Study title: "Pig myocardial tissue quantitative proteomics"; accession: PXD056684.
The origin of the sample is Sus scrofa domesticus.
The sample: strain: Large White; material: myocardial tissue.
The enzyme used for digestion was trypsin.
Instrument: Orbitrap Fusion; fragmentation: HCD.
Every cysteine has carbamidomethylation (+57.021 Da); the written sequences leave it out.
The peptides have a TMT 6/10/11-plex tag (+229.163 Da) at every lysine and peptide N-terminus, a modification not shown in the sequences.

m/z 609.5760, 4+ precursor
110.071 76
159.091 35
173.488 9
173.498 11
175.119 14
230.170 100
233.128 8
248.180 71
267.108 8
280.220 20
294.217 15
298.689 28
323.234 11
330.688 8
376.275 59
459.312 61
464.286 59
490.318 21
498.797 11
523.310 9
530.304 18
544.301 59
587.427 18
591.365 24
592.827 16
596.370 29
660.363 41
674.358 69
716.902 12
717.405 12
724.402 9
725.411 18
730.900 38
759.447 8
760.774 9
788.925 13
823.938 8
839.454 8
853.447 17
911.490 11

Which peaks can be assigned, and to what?
376.275 (y1 +K) | 523.310 (y2 +M(+15.99)) | 660.363 (y3 +H) | 330.688 (y3++) | 587.427 (b1 +K) | 294.217 (b1++) | 464.286 (b4++ +PQD) | 544.301 (b5++ +C) | 592.827 (b6++ +P) | 674.358 (b7++ +Y) | 730.900 (b8++ +L) | 823.938 (b9++ +W) | 459.312 (y2-CH4SO) | 596.370 (y3-CH4SO) | 298.689 (y3-CH4SO++) | 725.411 (y4-CH4SO) | 911.490 (y5-CH4SO) | 267.108 (EH internal) | 110.071 (imm(H)) | 159.091 (imm(W)) | 230.170 (intact tag)

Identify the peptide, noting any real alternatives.
- KPQDCPYLWEHM(+15.99)K (confident)

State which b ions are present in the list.
b1, b4, b5, b6, b7, b8 and b9.

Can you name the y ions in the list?
y1, y2 and y3.

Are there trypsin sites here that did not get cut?
No, none.

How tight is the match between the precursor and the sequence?
Calc. m/z 609.5759, error +0.1 ppm.